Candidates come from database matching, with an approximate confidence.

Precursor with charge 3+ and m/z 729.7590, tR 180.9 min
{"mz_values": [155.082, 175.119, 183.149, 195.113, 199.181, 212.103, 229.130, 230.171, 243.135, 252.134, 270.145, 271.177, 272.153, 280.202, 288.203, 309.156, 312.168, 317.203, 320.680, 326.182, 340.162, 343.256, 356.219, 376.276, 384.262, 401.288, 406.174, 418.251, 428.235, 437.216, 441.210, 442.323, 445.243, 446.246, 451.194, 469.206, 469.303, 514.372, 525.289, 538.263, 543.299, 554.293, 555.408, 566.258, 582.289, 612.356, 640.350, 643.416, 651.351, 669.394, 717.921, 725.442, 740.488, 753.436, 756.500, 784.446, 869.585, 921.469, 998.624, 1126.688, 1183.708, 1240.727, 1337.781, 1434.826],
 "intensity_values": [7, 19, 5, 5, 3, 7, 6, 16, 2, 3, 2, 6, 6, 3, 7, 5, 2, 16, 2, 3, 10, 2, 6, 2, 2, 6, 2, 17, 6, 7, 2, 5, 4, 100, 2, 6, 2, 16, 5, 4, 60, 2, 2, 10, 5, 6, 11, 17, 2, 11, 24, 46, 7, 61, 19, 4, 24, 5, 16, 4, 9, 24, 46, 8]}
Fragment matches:
- y1, 175.119
- y2, 288.203
- y3, 401.288
- y4, 514.372
- y5, 643.416
- y6, 756.500
- y7, 869.585
- y8, 998.624
- y9, 1126.688
- y10, 1183.708
- y11, 1240.727
- y12, 1337.781
- y12^2, 669.394
- y13, 1434.826
- y13^2, 717.921
- b1, 317.203
- b2, 446.246
- b3, 543.299
- b4, 640.350
- b5, 753.436
- y2-NH3, 271.177
- y3-NH3, 384.262
- y11-NH3^2, 612.356
- b2-H2O, 428.235
- b3-H2O, 525.289
- a2, 418.251
- a5, 725.442
- int. PG, 155.082
- int. PP, 195.113
- int. PGG, 212.103
- int. EL, 243.135
- int. PPG, 252.134
- int. PPGG, 309.156
- int. PGGQ, 340.162
- int. ELL, 356.219
- int. PPGGQ, 437.216
- int. PGGQE, 469.206
- int. LLEL, 469.303
- int. PPGGQE, 566.258
- int. PGGQEL, 582.289
- whole tag, 230.171
Sequence: [TMT6plex]-SEPPLPPGGQELLELLLR
ID confidence: near certain
Molecular formula: C97[13C]4H168N23[15N]O29
Calculated monoisotopic mass: 2186.2514 Da
Error: +1.7 ppm
Explained intensity: 90%
Bonds covered: 17 of 17
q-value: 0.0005
Organism: Homo sapiens
Neutral mass: 2186.255 Da

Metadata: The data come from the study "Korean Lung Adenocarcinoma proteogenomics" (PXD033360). Sample organism: Homo sapiens. The enzyme used for digestion was trypsin. The instrument was Q Exactive, and the fragmentation method was HCD.